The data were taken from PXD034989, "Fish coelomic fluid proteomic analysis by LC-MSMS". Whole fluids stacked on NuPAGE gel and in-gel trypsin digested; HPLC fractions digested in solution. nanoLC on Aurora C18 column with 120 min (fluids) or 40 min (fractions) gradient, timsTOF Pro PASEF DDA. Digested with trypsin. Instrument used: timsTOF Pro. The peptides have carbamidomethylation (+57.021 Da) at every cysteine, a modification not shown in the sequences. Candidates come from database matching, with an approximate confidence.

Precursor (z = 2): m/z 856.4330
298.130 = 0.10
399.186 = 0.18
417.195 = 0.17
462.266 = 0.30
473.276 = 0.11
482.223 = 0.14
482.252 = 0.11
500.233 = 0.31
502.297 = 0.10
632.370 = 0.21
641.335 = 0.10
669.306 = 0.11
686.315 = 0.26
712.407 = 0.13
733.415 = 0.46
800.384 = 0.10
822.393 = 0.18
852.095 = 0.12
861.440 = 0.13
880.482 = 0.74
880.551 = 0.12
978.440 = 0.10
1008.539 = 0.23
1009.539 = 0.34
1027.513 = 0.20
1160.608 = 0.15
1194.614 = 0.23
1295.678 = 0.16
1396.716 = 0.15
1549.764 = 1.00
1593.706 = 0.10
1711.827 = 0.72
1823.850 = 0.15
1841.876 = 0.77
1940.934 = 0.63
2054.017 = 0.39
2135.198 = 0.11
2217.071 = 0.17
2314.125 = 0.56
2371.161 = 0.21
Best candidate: DSITTWQFTGISLSR
ID confidence: very high
Calculated monoisotopic mass: 1710.8577 Da
Matched intensity: 32%
Bond coverage: 8 of 14
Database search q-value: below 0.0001
Measured neutral mass: 1710.851 Da
Peak labels: 462.266 [y4], 632.370 [y6], 733.415 [y7], 880.482 [y8], 1008.539 [y9], 1194.614 [y10], 1295.678 [y11], 1396.716 [y12], 417.195 [b4], 399.186 [b4-H2O], 500.233 [b5-H2O], 686.315 [b6-H2O]